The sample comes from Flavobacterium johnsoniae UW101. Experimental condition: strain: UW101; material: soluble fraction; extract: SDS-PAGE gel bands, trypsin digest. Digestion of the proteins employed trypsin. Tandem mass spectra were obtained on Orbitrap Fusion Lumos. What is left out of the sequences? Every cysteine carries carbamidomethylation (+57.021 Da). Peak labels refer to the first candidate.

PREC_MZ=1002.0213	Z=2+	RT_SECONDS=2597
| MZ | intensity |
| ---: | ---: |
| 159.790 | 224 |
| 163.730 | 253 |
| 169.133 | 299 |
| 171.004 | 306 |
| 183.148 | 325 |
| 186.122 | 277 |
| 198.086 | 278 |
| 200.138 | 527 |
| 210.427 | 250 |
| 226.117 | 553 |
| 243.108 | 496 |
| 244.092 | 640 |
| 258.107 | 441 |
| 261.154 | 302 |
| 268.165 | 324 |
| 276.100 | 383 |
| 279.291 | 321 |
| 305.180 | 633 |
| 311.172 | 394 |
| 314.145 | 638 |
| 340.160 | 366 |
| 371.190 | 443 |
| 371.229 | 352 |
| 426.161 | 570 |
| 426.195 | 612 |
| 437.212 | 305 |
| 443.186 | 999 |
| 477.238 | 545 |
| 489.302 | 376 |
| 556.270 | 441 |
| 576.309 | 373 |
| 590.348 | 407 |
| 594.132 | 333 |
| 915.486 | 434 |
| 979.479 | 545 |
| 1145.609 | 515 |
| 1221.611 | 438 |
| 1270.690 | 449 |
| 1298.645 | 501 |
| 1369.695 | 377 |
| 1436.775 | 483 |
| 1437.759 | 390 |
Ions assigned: internal M(ox)GA (276.10) | y3+ (305.18) | b3+ (314.15) | internal QEL (371.19) | b4-NH3+ (426.16) | b4+ (443.19) | y5+ (489.30) | b5+ (556.27) | y6+ (590.35) | y10-CH4SO+ (915.49) | y10+ (979.48) | y12+ (1221.61) | y13-CH4SO+ (1270.69)
Assignment: NAQELLLEINM(ox)GATAIGTK
Reliability: highly likely
PTMs: oxidation on M11
Chemical formula: C85H147N23O30S
Error: -6.2 ppm
Matched intensity: 37%
Source protein: Aspartate ammonia-lyase (Fjoh_3403, A5FEE7)
Stretches of unproven order: N1-Q3, E8-I9, N10-A13, A15-I16, G17-K19
Likely interfering peptide: DAGLSTSDIDEVILVGGSTR [z=2] - b3+ (244.09) | y5+ (477.24) | y6+ (576.31) | y11+ (1145.61)